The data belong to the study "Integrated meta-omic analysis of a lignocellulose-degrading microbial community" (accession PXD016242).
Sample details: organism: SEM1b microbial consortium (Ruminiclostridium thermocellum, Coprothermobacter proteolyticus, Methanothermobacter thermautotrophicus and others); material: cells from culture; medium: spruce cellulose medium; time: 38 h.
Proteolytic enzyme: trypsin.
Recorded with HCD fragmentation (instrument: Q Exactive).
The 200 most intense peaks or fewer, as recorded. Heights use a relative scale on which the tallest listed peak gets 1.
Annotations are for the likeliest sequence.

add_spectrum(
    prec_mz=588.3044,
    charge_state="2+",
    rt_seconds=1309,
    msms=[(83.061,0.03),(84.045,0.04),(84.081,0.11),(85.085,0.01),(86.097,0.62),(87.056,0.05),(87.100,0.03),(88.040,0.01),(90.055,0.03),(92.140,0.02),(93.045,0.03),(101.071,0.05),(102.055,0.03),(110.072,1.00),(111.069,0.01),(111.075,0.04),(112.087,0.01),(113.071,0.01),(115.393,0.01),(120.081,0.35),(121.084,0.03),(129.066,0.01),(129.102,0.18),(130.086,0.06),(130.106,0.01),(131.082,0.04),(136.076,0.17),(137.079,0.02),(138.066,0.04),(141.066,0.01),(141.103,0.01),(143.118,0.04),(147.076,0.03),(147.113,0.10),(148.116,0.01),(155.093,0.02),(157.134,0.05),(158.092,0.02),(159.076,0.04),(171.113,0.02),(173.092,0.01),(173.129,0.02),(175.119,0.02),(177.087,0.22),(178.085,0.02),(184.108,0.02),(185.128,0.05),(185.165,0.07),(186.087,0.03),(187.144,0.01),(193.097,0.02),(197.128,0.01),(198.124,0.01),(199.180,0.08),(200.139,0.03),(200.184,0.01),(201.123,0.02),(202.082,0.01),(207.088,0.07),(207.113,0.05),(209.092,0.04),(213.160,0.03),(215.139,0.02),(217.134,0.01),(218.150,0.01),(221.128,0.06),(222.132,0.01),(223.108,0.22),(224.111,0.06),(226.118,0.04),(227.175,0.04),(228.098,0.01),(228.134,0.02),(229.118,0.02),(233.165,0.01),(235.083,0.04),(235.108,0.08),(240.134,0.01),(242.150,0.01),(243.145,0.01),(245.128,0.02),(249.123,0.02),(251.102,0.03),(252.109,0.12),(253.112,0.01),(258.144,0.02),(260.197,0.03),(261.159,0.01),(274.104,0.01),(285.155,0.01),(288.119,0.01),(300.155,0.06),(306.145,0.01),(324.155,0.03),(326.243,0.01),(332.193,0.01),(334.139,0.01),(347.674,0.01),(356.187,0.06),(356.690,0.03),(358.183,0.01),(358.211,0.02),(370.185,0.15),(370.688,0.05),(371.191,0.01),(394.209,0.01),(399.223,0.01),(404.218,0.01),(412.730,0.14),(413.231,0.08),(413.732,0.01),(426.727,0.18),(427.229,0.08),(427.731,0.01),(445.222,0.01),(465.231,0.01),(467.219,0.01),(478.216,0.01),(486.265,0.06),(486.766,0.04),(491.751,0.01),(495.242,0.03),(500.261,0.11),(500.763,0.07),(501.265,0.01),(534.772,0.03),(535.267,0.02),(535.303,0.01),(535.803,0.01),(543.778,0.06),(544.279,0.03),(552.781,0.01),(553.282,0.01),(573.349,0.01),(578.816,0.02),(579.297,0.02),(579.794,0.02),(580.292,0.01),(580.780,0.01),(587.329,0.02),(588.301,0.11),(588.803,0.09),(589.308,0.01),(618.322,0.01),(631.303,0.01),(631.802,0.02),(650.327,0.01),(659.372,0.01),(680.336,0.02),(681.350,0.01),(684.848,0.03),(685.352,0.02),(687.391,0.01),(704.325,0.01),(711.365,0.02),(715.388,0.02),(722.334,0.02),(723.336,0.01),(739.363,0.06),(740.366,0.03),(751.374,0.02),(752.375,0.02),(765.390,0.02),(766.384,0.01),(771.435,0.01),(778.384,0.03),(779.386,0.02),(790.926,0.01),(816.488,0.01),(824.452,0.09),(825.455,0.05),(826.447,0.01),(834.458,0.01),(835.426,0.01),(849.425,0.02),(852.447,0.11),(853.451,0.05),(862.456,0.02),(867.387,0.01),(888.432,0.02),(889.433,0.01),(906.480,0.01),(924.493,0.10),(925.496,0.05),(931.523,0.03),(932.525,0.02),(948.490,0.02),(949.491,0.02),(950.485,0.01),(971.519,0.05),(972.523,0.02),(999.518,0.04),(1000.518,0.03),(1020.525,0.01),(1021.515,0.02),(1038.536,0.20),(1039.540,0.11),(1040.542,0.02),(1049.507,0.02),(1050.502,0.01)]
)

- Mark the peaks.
  86.097 → imm L/I
87.056 → imm N
87.100 → imm L/I iso1
90.055 → y1
110.072 → imm H
111.075 → imm H iso1
112.087 → imm R-NH3
120.081 → imm F
121.084 → imm F iso1
159.076 → y2-H2O
177.087 → y2
202.082 → int NS
207.113 → int FS-CO
217.134 → int PF-CO
233.165 → int FI-CO
235.083 → b2-NH3
235.108 → int FS
245.128 → int PF
252.109 → b2
253.112 → b2 iso1
261.159 → int FI
306.145 → y3-H2O
324.155 → y3
358.183 → int NSR
358.211 → int PFI
370.185 → b6^2
370.688 → b6^2 iso1
371.191 → b6^2 iso2
426.727 → b7^2
427.229 → b7^2 iso1
427.731 → b7^2 iso2
478.216 → b4-NH3
491.751 → b8-NH3^2
495.242 → b4
500.261 → b8^2
500.763 → b8^2 iso1
501.265 → b8^2 iso2
534.772 → b9-H2O^2
535.267 → b9-NH3^2
543.778 → b9^2
544.279 → b9^2 iso1
579.297 → precursor-H2O^2
579.794 → precursor-NH3^2
580.292 → precursor-NH3^2 iso1
588.301 → precursor^2
588.803 → precursor^2 iso1
589.308 → precursor^2 iso2
711.365 → a6
722.334 → b6-NH3
723.336 → b6-NH3 iso1
739.363 → b6
740.366 → b6 iso1
824.452 → a7
825.455 → a7 iso1
835.426 → b7-NH3
852.447 → b7
853.451 → b7 iso1
906.480 → y8-H2O
924.493 → y8
925.496 → y8 iso1
971.519 → a8
972.523 → a8 iso1
999.518 → b8
1000.518 → b8 iso1
1020.525 → y9-H2O
1021.515 → y9-NH3
1038.536 → y9
1039.540 → y9 iso1
1040.542 → y9 iso2

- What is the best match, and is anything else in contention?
  * HNSRPFIFSA (99%)

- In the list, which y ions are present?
  y1, y2, y3, y8 and y9.

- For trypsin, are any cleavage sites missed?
  None were missed.